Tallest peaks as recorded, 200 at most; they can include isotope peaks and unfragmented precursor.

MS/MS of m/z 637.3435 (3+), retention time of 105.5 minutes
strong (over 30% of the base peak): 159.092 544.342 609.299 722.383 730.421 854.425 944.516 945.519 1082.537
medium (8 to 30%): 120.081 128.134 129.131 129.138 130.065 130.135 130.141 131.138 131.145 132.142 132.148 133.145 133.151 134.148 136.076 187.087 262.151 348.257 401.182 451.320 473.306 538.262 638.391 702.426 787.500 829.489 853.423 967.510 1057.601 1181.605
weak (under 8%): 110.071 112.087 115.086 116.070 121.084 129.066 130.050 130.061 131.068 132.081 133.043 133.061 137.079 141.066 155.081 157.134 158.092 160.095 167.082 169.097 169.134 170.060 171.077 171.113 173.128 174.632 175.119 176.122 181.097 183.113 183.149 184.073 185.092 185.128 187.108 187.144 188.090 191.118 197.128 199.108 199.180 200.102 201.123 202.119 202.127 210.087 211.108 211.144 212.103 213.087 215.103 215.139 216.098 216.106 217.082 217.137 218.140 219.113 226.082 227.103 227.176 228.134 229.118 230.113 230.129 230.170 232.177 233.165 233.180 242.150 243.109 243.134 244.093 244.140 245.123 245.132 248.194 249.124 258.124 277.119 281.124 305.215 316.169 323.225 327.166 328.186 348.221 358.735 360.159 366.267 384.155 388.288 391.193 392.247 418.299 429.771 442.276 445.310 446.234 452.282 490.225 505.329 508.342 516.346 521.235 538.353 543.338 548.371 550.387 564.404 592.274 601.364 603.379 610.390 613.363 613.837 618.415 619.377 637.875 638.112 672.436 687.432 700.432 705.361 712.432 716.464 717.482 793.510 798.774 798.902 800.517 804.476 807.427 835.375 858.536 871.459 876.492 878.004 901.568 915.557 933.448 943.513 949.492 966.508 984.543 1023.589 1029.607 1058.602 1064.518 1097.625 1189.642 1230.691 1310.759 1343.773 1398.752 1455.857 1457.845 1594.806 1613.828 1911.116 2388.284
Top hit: [TMTpro]-PAAWVDLMIAFESR, confident, 99%
Mods: a TMTpro tag on the N-terminus | Chemical formula: C82[13C]7H137N19[15N]2O23S | Calculated monoisotopic mass: 1909.0092 Da | Precursor mass error: -0.3 ppm | Backbone bonds with an ion: 12 of 13 | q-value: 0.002 | Protein: Heat shock 70 kDa protein 12A (Hspa12a, A0A8I6A691) | Organism: Rattus norvegicus | Precursor neutral mass: 1909.009 Da
Annotation: 544.342 is b3, 730.421 is b4, 722.383 is y6, 609.299 is y5, 159.092 is imm. W, 944.516 is b6, 538.262 is y4, 120.081 is imm. F, 262.151 is y2, 473.306 is b2, 829.489 is b5, 128.134 is reporter, 853.423 is y7, 702.426 is a4, 131.138 is reporter, 1057.601 is b7, 130.141 is reporter, 132.142 is reporter, 130.135 is reporter, 133.145 is reporter, 132.148 is reporter, 129.138 is reporter, 134.148 is reporter, 131.145 is reporter, 129.131 is reporter, 133.151 is reporter, 401.182 is int(WVD), 175.119 is y1, 160.095 is imm. W isotope, 305.215 is cleaved tag, 391.193 is y3, 966.508 is y8, 516.346 is a3, 201.123 is int(DL-28), 215.103 is int(VD), 217.137 is int(LM-28), 229.118 is int(DL), 245.123 is y2-17, 1058.602 is b7 isotope, 158.092 is y1-17, 1064.518 is y9-17, 521.235 is y4-17, 121.084 is imm. F isotope, 277.119 is int(FE), 219.113 is int(AF), 258.124 is int(AW), 328.186 is int(VDL), 191.118 is int(AF-28), 445.310 is a2, 360.159 is int(DLM), 592.274 is y5-17, 316.169 is int(MIA), 705.361 is y6-17, 157.134 is int(IA-28), 245.132 is int(LM), 185.128 is int(IA), 249.124 is int(FE-28), 112.087 is imm. R-17, 176.122 is y1 isotope, 218.140 is int(LM-28) isotope, 216.106 is int(VD) isotope, 244.140 is y2-18, 187.108 is int(VD-28), 1029.607 is a7, 202.127 is int(DL-28) isotope, 217.082 is int(ES), 230.129 is int(AW-28)

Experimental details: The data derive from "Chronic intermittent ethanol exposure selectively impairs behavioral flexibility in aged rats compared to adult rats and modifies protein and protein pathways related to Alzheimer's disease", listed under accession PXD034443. The analysed material came from Rattus norvegicus. Peptides were generated by digestion with trypsin. Spectra from Q Exactive HF.